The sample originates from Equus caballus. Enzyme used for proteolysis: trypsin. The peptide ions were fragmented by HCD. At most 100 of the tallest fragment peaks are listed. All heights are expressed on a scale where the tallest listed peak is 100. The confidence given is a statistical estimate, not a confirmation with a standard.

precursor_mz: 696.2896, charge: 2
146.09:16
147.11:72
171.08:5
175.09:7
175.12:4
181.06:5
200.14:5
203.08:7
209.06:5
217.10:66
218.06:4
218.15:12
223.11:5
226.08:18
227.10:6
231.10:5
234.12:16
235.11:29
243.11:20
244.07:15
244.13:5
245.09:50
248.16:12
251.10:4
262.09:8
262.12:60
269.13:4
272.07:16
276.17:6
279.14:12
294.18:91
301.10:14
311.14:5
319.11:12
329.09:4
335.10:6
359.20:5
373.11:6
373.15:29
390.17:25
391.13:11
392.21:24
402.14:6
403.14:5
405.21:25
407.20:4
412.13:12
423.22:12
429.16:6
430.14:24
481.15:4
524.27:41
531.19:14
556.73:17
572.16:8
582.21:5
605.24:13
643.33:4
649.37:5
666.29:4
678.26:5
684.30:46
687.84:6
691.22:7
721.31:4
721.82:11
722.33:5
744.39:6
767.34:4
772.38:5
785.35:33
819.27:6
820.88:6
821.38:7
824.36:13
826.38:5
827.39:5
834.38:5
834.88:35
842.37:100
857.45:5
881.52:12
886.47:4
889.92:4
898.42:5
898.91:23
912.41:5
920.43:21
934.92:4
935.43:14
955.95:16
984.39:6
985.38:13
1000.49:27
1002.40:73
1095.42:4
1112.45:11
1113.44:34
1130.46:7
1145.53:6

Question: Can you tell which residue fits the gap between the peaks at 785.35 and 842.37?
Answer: Gap: 57.02 | Match: glycine (G) | Residue mass: 57.02

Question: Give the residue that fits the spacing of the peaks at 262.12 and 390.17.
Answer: A gap of 128.05 fits glutamine (Q), residue mass 128.06.

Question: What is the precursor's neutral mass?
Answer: Computed: 1390.565 Da. Method: (m/z − 1.00728) × 2.

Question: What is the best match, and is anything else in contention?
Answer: FNQC[+57.0215]GTC[+57.0215]TEFK
ID confidence: firm, 99%

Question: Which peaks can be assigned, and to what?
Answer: y1 (147.11), C[+57.0215]G internal (218.06), TE internal (231.10), a2 (234.12), NQ internal (243.11), b2-NH3 (245.09), b2 (262.12), y2-H2O (276.17), y2 (294.18), C[+57.0215]GT-H2O internal (301.10), C[+57.0215]GT internal (319.11), b3-NH3 (373.15), b3 (390.17), C[+57.0215]TE internal (391.13), NQC[+57.0215] internal (403.14), y3-H2O (405.21), y3 (423.22), y4 (524.27), y9-H2O++ (556.73), y5-H2O (666.29), y5 (684.30), y6-H2O (767.34), y6 (785.35), y7-H2O (824.36), y7 (842.37), y8-H2O (984.39), y8 (1002.40), y9-H2O (1112.45), y9-NH3 (1113.44), y9 (1130.46)